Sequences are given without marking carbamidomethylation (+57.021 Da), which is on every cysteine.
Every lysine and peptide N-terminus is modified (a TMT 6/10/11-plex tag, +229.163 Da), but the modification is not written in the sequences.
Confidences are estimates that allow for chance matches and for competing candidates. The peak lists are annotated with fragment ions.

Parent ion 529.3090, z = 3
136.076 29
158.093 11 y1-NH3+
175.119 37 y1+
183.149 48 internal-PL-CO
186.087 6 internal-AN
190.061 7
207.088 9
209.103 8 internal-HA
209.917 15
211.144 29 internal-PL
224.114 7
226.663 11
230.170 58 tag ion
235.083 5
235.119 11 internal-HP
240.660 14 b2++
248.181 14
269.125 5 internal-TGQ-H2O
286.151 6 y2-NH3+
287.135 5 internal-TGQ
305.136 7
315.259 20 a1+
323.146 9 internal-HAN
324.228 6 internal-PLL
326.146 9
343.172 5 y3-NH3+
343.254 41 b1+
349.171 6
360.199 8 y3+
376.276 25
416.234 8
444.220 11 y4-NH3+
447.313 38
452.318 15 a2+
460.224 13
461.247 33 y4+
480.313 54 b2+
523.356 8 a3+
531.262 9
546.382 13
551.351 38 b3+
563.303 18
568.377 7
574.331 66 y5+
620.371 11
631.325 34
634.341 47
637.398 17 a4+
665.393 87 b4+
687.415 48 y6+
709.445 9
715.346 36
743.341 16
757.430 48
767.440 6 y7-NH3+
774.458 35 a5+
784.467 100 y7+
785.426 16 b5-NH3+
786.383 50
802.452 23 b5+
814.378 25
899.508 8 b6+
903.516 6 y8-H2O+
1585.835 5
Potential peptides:
1. LHANHPLLTGQR	near certain
PTMs: only the fixed ones; Molecular formula: C67[13C]4H117N22[15N]O18; Error: +0.0 ppm; Observed mass: 1584.905 Da; Order not fixed by the main ion series: G10-Q11

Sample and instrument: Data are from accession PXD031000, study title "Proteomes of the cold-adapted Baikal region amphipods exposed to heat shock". Experimental condition: organism: Eulimnogammarus cyaneus; material: whole body; mixed conditions: heat shock (24.6 °C, 24 h), control 6 °C before and after exposition, pooled reference. The protein sample was treated with trypsin for digestion. The instrument was Q Exactive. The software merged each recognised isotope cluster into one peak at charge 1.